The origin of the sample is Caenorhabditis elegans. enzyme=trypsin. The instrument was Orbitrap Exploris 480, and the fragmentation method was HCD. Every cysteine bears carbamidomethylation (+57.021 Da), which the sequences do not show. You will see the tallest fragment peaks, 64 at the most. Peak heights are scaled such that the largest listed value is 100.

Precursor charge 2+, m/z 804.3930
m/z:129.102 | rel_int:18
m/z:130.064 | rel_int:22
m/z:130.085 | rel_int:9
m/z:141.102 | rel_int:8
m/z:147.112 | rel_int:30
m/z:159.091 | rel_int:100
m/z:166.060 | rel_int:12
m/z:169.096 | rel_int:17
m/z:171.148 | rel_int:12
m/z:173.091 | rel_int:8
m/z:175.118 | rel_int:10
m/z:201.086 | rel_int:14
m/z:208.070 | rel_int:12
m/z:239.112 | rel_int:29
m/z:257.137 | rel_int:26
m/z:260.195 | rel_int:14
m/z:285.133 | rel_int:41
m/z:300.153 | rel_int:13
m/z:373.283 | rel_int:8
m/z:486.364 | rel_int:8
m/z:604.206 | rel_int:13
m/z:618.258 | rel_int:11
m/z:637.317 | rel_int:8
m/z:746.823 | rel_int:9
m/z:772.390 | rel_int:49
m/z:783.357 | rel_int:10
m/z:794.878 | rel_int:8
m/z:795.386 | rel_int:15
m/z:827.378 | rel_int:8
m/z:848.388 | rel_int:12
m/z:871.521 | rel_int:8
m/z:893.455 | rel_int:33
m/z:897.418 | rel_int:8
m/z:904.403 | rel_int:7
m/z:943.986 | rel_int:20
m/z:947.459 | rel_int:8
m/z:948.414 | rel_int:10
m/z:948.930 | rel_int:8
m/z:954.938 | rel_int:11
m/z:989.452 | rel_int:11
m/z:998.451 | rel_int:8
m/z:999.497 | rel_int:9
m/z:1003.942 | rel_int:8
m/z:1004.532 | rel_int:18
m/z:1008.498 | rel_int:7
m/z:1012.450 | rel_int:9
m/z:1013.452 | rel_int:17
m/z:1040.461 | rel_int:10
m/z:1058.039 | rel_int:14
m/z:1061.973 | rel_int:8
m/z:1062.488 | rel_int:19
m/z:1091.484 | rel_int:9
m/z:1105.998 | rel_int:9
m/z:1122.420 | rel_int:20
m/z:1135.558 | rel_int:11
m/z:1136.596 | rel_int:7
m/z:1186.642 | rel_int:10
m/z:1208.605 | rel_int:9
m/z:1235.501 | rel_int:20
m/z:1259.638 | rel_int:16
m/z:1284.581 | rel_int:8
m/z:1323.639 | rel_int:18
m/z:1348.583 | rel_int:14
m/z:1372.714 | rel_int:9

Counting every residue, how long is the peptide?
13 residues long.

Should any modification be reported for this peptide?
Yes. The peptide carries the following: deamidation on N3 and oxidation on M5.

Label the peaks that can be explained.
147.11 [y1 +K] | 260.20 [y2 +I] | 373.28 [y3 +L] | 486.36 [y4 +L] | 1208.61 [y10] | 1323.64 [y11 +N[Deamidated]] | 285.13 [b2 +HF] | 1122.42 [b9] | 1235.50 [b10 +L] | 618.26 [b10(2+)] | 1348.58 [b11 +L] | 129.10 [y1-18] | 130.09 [y1-17] | 1284.58 [b11-64] | 257.14 [a2] | 772.39 [precursor-64(2+)] | 795.39 [precursor-18(2+)]

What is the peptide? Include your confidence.
HFN[Deamidated]GM[Oxidation]PEYELLIK
P(correct): 95%

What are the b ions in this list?
b2, b9, b10 and b11.

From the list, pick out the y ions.
y1, y2, y3, y4, y10 and y11.

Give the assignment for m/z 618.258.
Peak m/z 618.258 -> b10(2+): the first 10 residues (HFNGMPEYEL), charge 2+.

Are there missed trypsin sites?
Zero.